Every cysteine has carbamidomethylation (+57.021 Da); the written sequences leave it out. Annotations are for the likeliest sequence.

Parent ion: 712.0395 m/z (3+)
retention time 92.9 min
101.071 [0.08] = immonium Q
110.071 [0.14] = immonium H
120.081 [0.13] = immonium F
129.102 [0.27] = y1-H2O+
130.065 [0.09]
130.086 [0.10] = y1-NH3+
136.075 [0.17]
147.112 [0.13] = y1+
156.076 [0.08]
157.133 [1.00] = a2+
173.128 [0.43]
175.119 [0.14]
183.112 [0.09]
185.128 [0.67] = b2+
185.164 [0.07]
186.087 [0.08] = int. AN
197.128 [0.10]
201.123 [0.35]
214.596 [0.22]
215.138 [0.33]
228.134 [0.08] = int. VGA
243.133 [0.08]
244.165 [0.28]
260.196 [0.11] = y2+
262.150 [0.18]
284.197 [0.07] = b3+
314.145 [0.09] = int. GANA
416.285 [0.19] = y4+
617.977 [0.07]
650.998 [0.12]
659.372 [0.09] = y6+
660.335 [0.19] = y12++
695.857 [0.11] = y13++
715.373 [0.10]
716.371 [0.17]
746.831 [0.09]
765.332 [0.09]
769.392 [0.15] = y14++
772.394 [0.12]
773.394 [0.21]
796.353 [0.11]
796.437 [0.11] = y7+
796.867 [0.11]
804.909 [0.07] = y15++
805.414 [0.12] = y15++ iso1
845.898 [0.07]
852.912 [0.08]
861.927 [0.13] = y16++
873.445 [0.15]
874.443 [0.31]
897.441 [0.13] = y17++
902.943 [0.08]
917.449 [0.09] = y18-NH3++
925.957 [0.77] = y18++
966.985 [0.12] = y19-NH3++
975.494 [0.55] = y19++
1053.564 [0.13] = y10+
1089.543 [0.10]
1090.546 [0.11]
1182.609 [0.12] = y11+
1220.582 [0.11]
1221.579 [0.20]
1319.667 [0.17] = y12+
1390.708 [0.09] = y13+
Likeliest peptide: AIVGANAFAHESGIHQDGVLK [0.99]
Mods: none; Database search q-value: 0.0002; Precursor neutral mass: 2133.097 Da; Stretches of unproven order: A1-I2, S12-I14, Q16-D17, G18-V19

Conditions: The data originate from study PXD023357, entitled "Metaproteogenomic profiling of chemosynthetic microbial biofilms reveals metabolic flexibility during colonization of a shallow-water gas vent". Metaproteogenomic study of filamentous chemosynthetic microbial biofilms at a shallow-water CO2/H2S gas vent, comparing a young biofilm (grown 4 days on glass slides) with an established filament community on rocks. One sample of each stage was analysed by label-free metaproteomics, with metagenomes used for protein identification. Proteins extracted in Laemmli buffer with DTT, sonication, 95 °C, then urea; SDS-PAGE in-gel tryptic digest; label-free nanoLC-MS/MS on C18 with Q Exactive HF, data-dependent top-20 HCD; X!Tandem search against metagenomes. Conditions of this sample: organism: microbial mat metagenome (Epsilon- and Gammaproteobacteria); material: filamentous microbial biofilm; setting: shallow-water marine gas vent, about 3 m depth; extract: total protein, Laemmli buffer and urea, in-gel trypsin digest; method: label-free nanoLC-MS/MS, C18, Q Exactive HF, data-dependent acquisition. The digestion used trypsin.